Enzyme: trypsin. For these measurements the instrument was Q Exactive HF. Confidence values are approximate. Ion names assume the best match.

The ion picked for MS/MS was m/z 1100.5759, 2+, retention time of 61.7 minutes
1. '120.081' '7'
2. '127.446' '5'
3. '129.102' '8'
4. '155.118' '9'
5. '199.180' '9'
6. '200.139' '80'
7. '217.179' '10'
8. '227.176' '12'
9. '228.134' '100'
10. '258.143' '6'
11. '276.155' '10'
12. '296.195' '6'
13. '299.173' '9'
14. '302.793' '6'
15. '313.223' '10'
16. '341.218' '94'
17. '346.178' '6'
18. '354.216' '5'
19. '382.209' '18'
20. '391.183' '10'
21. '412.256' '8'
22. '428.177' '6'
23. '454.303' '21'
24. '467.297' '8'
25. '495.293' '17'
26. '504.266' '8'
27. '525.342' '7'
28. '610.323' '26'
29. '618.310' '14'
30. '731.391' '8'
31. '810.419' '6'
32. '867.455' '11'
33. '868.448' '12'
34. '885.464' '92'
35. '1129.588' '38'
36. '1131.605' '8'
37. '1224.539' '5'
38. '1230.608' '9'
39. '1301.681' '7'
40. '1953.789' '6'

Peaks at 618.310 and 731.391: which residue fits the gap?
The gap equals 113.081 and corresponds to leucine or isoleucine (L/I), which has a residue mass of 113.084.

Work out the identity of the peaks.
- 120.08: imm(F)
- 129.10: y1-H2O+
- 199.18: int. IL-CO
- 200.14: a2+
- 227.18: int. IL
- 228.13: b2+
- 258.14: y2-H2O+
- 276.16: y2+
- 313.22: a3+
- 341.22: b3+
- 346.18: int. TPF
- 382.21: int. PGLN
- 391.18: y3+
- 454.30: b4+
- 495.29: int. PGLNI
- 504.27: y4+
- 525.34: b5+
- 610.32: int. PGLNID
- 618.31: y5+
- 731.39: y6+
- 867.46: y8-H2O+
- 868.45: y8-NH3+
- 885.46: y8+
- 1129.59: y10+
- 1301.68: y12+

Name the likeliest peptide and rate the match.
NILIATGSEATPFPGLNIDEK, 0.99

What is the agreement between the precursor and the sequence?
From the calculated m/z, 1100.5784, an error of -2.3 ppm follows.